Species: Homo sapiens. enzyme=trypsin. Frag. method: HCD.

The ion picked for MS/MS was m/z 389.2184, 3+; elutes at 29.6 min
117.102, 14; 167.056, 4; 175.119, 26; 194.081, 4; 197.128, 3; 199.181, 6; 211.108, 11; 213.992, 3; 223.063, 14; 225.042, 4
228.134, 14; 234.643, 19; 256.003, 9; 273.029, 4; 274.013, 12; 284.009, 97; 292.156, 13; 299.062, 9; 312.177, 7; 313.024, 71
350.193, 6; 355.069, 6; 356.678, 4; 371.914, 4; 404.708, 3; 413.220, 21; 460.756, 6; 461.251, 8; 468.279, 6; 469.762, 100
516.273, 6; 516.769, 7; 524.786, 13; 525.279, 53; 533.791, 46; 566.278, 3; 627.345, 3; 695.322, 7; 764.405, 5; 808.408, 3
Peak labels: 175.119 (y1) | 211.108 (b2-NH3) | 228.134 (b2) | 234.643 (y3++) | 292.156 (y4++) | 312.177 (y2) | 356.678 (y5++) | 404.708 (y6-NH3++) | 413.220 (y6++) | 460.756 (y7-H2O++) | 461.251 (y7-NH3++) | 468.279 (y3) | 469.762 (y7++) | 524.786 (y8-H2O++) | 525.279 (y8-NH3++) | 533.791 (y8++) | 566.278 (y4-NH3) | 695.322 (y5-NH3) | 808.408 (y6-NH3)
Assignment: VQLIEDRHR
Match confidence: high
Modifications: none; Calculated monoisotopic mass: 1164.6364 Da; Matched intensity: 56%; Species: Homo sapiens